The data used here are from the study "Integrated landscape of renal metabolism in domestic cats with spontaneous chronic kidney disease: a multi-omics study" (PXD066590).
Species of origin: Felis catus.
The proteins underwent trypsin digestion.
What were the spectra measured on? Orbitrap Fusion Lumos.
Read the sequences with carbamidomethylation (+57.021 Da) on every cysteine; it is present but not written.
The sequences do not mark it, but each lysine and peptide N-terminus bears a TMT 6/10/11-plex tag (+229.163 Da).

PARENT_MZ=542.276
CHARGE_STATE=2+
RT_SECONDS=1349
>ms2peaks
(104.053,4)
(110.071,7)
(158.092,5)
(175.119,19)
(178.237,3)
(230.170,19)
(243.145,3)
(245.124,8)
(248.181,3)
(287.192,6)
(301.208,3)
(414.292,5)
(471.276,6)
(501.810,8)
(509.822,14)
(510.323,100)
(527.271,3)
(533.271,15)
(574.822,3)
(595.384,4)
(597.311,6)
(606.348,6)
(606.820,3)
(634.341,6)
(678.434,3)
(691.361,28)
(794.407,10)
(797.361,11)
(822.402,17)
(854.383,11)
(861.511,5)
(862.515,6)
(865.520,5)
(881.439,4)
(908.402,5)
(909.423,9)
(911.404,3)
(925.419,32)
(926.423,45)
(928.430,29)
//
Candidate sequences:
#1 GPSYGMSR [confident]
Modified residues: only the fixed ones
Bonds covered: 6 of 7
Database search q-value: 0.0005
Protein: Transgelin (TAGLN, A0ABI8ADB1)
Precursor neutral mass: 1082.537 Da
Peak annotations:
imm M	104.053
y1-NH3	158.092
y1	175.119
intact tag	230.170
y2-NH3	245.124
b1	287.192
b3	471.276
p-H2O++	533.271
a4	606.348
b4	634.341
b5	691.361
a6	794.407
y7	797.361
b6	822.402